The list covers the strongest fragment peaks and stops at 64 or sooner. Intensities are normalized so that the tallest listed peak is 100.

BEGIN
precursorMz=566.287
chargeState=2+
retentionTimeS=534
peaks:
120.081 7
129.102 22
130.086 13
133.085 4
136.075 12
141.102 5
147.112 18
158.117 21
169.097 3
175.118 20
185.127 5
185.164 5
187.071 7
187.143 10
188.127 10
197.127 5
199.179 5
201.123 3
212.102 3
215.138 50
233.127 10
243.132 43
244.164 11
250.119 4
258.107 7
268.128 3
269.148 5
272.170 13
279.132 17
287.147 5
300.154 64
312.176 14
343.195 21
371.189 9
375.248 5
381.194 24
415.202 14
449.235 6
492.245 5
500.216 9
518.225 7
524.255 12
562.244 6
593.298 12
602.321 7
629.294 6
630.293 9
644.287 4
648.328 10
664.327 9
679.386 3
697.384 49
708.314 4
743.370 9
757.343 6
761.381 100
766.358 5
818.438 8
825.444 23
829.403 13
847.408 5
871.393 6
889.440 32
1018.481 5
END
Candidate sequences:
#1 LEGAPATM[+15.9949]TPK (prob. 0.99)
Modifications: oxidation on M8
Chemical formula: C48H82N12O17S
Monoisotopic mass: 1130.5642 Da
Share of listed intensity explained: 63%
Bonds covered: 9 of 10
Organism: Homo sapiens
Residues whose order the peaks leave open: M8-T9
Peak identities:
| m/z | ion |
|---|---|
| 129.102 | y1-H2O |
| 130.086 | y1-NH3 |
| 141.102 | AP-CO internal |
| 147.112 | y1 |
| 169.097 | AP internal |
| 187.071 | EG internal |
| 215.138 | a2 |
| 243.132 | b2 |
| 244.164 | y2 |
| 258.107 | EGA internal |
| 300.154 | b3 |
| 343.195 | a4 |
| 371.189 | b4 |
| 381.194 | y7 2+ |
| 492.245 | y4 |
| 518.225 | PATM[+15.9949]T internal |
| 593.298 | y5 |
| 664.327 | y6 |
| 697.384 | y7-CH4SO |
| 743.370 | y7-H2O |
| 761.381 | y7 |
| 825.444 | y9-CH4SO |
| 889.440 | y9 |
| 1018.481 | y10 |

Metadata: Species: Homo sapiens. Conditions of this sample: run type: fraction series; strain: HEK293; material: cells; dose: 1 mg peptide; fraction: 03. Peptides were produced with trypsin as the protease. Fragmentation used: HCD.